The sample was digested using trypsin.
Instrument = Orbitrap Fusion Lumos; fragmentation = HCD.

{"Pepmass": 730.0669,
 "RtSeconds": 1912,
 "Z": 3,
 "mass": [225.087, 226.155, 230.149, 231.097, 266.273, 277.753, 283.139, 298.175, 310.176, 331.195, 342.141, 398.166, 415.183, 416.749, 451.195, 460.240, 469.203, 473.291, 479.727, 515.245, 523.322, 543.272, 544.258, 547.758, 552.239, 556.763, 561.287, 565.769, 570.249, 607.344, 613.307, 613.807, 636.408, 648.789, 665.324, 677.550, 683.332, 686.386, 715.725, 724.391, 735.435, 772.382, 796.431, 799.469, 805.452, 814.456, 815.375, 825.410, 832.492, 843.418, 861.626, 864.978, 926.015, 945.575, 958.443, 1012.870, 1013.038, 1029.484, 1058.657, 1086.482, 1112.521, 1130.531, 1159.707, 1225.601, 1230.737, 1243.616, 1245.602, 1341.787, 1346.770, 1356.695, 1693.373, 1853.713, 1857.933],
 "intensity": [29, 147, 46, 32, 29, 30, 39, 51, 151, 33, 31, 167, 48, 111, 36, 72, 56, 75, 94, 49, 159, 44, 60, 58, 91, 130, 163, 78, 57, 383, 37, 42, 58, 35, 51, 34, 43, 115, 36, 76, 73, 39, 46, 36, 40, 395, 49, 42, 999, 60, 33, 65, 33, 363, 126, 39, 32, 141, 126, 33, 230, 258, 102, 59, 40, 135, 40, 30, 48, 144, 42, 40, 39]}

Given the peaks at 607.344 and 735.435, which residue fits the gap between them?
The distance between the peaks is 128.091, which fits the residue mass of lysine (K), 128.095.

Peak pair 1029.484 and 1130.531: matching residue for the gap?
The gap amounts to 101.047; the matching residue is threonine (T) at residue mass 101.048.

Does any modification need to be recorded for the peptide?
No.

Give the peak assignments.
ion	m/z
y2 +YK	310.18
y5 +PTV	607.34
y6 +K	735.44
y7 +P	832.49
y7^2	416.75
y8 +L	945.58
y8^2	473.29
y9 +I	1058.66
y10 +T	1159.71
y11 +A	1230.74
y16^2	814.46
y17^2 +T	864.98
b2 +KT	230.15
b4 +ET	460.24
b5 +T	561.29
b8 +PGG	772.38
b9 +A	843.42
b10 +D	958.44
b10^2	479.73
b11 +A	1029.48
b11^2	515.25
b12 +T	1130.53
b12^2	565.77
b13 +I	1243.62
b14 +L	1356.70
y16-H2O^2	805.45
b5-H2O	543.27
b5-NH3	544.26
b9-H2O	825.41
b12-H2O	1112.52
b12-H2O^2	556.76
b13-H2O	1225.60
b13-H2O^2	613.31
a3	331.20
parent-NH3^3	724.39
int(PK)	226.16
int(TE)	231.10
int(PGGA)	283.14
int(PTV)	298.18
int(PGGAD)	398.17
int(PGGADA)	469.20
int(PKPTV)	523.32
int(PKPTVY)	686.39
b13-H2O^2 M+1	613.81

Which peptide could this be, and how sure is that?
KTETTPGGADATILPKPTVYK
Match confidence: confident, 99%

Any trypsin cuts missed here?
1; cleavage was missed after K1.

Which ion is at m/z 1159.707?
m/z 1159.707 represents y10, namely the last 10 residues (TILPKPTVYK), charge 1+.